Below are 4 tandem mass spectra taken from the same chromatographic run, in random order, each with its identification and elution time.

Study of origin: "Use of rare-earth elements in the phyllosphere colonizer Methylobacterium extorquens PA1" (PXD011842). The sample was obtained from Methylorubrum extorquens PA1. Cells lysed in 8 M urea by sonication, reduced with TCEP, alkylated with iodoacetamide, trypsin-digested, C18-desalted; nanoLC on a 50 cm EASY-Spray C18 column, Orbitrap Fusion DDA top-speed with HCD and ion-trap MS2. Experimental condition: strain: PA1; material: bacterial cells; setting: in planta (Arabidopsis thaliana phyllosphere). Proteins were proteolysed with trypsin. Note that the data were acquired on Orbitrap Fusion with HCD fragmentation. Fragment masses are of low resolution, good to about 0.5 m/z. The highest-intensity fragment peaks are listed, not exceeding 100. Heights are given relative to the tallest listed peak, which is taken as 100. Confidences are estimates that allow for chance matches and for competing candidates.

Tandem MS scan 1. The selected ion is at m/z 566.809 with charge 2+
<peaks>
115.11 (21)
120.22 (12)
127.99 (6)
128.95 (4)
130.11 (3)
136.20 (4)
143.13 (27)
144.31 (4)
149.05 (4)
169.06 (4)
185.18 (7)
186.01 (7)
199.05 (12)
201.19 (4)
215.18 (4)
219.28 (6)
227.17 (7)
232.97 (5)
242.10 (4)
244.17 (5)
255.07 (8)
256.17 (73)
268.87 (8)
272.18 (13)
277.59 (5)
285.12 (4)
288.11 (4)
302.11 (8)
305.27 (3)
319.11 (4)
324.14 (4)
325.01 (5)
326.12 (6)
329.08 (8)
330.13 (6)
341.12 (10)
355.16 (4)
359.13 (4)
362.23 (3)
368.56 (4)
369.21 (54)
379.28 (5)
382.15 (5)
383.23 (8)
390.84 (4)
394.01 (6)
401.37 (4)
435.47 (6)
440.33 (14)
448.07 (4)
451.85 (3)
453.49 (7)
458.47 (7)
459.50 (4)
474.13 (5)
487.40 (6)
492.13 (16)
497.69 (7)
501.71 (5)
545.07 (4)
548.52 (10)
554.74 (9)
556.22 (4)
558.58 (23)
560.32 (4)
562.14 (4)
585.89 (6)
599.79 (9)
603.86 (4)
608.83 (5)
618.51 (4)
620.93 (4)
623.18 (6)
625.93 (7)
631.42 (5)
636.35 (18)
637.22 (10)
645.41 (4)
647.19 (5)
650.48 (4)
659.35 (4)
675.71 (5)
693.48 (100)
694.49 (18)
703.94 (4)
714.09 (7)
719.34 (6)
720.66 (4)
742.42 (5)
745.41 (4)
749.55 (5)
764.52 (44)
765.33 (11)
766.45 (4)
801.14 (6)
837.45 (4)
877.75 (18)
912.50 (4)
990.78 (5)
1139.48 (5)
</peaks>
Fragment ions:
* 272.18 = y2 +PR
* 492.13 = y4 +GY
* 636.35 = y6 +GS
* 693.48 = y7 +G
* 764.52 = y8 +A
* 877.75 = y9 +I
* 143.13 = b1 +(+43.01)-V
* 256.17 = b2 +I
* 369.21 = b3 +I
* 440.33 = b4 +A
* 115.11 = a1
* 341.12 = a3
* 136.20 = imm Y
* 637.22 = y6 isotope
* 694.49 = y7 isotope
* 765.33 = y8 isotope
Match: (+43.01)-VIIAGGSGYPR
Conf.: 90%
Runners-up: n/a
Recorded at 69.2 min

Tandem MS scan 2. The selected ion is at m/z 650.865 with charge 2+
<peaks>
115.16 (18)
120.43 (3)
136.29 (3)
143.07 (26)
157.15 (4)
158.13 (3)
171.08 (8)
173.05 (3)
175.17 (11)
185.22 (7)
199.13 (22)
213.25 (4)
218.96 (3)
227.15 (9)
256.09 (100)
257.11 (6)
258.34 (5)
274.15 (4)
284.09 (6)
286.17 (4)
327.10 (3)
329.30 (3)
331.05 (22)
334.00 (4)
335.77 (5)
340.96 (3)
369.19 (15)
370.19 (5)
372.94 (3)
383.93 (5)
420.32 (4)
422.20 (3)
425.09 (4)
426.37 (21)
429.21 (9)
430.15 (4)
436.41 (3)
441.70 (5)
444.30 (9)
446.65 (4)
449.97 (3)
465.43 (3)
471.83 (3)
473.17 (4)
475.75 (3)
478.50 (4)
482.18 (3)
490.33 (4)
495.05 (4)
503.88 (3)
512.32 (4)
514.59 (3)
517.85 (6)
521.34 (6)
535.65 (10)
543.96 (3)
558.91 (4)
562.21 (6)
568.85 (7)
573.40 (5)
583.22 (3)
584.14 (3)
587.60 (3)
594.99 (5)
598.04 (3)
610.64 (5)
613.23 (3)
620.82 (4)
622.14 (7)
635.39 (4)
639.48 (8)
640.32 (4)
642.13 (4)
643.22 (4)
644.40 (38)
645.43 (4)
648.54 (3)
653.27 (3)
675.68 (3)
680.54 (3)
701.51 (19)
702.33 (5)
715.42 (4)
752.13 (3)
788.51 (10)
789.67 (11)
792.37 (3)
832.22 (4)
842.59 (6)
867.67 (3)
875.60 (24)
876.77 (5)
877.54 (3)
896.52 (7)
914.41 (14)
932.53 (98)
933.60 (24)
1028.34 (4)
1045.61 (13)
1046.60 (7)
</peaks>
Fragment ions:
* 175.17 = y1 +R
* 274.15 = y2 +V
* 331.05 = y3 +G
* 444.30 = y4 +L
* 573.40 = y5 +E
* 644.40 = y6 +A
* 701.51 = y7 +G
* 788.51 = y8 +S
* 875.60 = y9 +S
* 932.53 = y10 +G
* 1045.61 = y11 +I
* 143.07 = b1 +(+43.01)-V
* 256.09 = b2 +I
* 369.19 = b3 +I
* 426.37 = b4 +G
* 914.41 = y10-18
* 639.48 = b7-18
* 115.16 = a1
* 370.19 = b3 isotope
* 640.32 = b7-18 isotope
* 645.43 = y6 isotope
* 702.33 = y7 isotope
* 876.77 = y9 isotope
* 933.60 = y10 isotope
* 1046.60 = y11 isotope
Match: (+43.01)-VIIGSSGAELGVR
Conf.: 90%
Runners-up: n/a
Recorded at 81.9 min

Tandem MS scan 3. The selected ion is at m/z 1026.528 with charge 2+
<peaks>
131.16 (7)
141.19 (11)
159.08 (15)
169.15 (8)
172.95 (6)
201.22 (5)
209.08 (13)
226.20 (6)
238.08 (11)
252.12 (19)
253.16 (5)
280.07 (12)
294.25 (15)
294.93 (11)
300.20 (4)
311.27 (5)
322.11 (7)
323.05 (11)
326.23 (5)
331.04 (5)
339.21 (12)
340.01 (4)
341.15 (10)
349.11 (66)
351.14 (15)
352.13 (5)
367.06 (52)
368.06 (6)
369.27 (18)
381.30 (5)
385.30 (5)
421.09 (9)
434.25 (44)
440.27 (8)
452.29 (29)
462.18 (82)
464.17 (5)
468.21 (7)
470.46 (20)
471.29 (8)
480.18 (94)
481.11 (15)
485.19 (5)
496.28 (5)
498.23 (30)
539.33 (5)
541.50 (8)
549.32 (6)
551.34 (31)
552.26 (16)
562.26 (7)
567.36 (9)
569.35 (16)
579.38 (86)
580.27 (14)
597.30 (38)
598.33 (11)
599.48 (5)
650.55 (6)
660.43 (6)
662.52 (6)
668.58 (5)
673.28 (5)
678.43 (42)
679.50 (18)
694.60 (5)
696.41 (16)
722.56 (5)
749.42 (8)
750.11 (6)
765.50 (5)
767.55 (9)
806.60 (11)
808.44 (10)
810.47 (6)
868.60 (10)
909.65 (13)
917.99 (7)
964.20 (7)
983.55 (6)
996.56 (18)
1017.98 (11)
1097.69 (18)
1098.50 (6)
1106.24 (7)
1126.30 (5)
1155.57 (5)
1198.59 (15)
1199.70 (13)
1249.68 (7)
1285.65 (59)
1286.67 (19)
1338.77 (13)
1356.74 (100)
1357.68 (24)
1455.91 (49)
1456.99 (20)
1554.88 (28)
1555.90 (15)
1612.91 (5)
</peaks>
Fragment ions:
* 294.25 = y2 +FK
* 464.17 = y4 +GL
* 551.34 = y5 +S
* 808.44 = y7 +EQ
* 909.65 = y8 +T
* 996.56 = y9 +S
* 1097.69 = y10 +T
* 549.32 = y10(2+)
* 1198.59 = y11 +T
* 1285.65 = y12 +S
* 1356.74 = y13 +A
* 1455.91 = y14 +V
* 1554.88 = y15 +V
* 385.30 = b4
* 498.23 = b5 +I
* 597.30 = b6 +V
* 696.41 = b7 +V
* 767.55 = b8 +A
* 662.52 = y6-17
* 1338.77 = y13-18
* 209.08 = b2-18
* 280.07 = b3-18
* 367.06 = b4-18
* 480.18 = b5-18
* 579.38 = b6-18
* 678.43 = b7-18
* 749.42 = b8-18
* 470.46 = a5
* 569.35 = a6
* 668.58 = a7
* 368.06 = b4-18 isotope
* 481.11 = b5-18 isotope
* 580.27 = b6-18 isotope
* 598.33 = b6 isotope
* 1098.50 = y10 isotope
* 1199.70 = y11 isotope
* 1286.67 = y12 isotope
* 1357.68 = y13 isotope
* 1456.99 = y14 isotope
* 1555.90 = y15 isotope
Match: EPASIVVASTTSTEQSGLFK
Conf.: 99%
Runners-up: n/a
Recorded at 68.8 min

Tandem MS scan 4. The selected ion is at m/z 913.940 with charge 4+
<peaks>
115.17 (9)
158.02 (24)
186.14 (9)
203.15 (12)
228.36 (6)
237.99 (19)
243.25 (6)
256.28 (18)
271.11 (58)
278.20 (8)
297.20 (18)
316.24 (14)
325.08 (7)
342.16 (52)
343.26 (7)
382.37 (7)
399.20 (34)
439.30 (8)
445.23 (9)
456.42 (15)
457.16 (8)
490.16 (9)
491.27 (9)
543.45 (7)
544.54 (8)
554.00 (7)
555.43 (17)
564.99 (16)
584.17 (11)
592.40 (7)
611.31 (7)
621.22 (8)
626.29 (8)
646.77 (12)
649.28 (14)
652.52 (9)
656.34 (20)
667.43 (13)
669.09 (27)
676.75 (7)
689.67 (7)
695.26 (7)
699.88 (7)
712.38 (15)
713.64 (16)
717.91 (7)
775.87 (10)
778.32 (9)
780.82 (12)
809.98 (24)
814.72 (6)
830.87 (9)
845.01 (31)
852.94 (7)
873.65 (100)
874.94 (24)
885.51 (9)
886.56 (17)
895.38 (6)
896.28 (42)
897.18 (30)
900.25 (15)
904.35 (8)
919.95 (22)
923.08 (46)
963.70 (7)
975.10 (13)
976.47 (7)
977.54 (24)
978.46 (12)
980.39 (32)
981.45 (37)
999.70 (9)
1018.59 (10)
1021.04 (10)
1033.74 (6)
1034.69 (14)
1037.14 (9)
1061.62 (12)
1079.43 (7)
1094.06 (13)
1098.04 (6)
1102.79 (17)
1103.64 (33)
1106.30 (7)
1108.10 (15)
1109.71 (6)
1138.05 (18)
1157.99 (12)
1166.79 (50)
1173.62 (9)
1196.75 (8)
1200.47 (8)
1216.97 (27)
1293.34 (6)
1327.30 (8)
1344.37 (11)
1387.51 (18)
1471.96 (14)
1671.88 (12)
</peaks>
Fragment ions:
* 621.22 = y6
* 977.54 = y10
* 780.82 = y16(2+)
* 873.65 = y19(2+) +GAG
* 923.08 = y20(2+) +V
* 980.39 = y21(2+) +N
* 1037.14 = y22(2+) +N
* 1102.79 = y23(2+) +M
* 1138.05 = y24(2+) +A
* 1166.79 = y25(2+) +G
* 778.32 = y25(3+)
* 981.45 = y32(3+)
* 158.02 = b1 +(+43.01)-N
* 271.11 = b2 +L
* 342.16 = b3 +A
* 399.20 = b4 +G
* 584.17 = b6 +GQ
* 712.38 = b7 +Q
* 1018.59 = b22(2+)
* 325.08 = b3-17
* 439.30 = b5-17
* 695.26 = b7-17
* 243.25 = a2
* 845.01 = y27(3+) or y18(2+)
* 896.28 = y29(3+) or b19-18(2+)
* 1387.51 = y30(2+) or b30(2+)
* 978.46 = y10 isotope
Match: (+43.01)-NLAGGQQPASPGTVGAMNNVGAGQGVGNKPGSDQTSSAK
Conf.: 85%
Runners-up: another sequence or form (15%)
Recorded at 53.7 min